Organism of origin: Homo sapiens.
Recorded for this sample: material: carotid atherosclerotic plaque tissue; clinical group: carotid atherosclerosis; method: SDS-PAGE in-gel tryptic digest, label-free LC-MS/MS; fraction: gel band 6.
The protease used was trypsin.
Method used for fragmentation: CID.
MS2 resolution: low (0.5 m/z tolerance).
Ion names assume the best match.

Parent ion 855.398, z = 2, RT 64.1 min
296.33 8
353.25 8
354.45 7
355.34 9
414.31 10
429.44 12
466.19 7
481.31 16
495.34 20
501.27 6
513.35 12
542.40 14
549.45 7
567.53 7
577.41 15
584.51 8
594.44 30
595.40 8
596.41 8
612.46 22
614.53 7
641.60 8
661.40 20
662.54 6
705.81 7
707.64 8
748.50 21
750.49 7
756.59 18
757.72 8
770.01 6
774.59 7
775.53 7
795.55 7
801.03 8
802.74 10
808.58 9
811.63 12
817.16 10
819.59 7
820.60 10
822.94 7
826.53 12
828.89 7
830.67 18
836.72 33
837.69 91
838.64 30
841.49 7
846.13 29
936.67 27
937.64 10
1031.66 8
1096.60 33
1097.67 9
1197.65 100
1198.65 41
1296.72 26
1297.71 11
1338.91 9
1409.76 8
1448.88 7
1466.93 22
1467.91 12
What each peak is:
  355.34 y3-NH3
  414.31 b5
  495.34 b6-H2O
  513.35 b6
  614.53 b7
  661.40 y5
  662.54 y5 13C
  748.50 y6
  756.59 b8-H2O
  757.72 b8-H2O 13C
  774.59 b8
  936.67 y8
  937.64 y8 13C
  1031.66 b11-H2O
  1096.60 y9
  1097.67 y9 13C
  1197.65 y10
  1198.65 y10 13C
  1296.72 y11
  1297.71 y11 13C
  1409.76 y12
  1448.88 b14-H2O
Candidates, best first:
- GGSVLVTC(+57.02)STSC(+71.04)DQPK - moderate, 75%
- other - very weak, 25%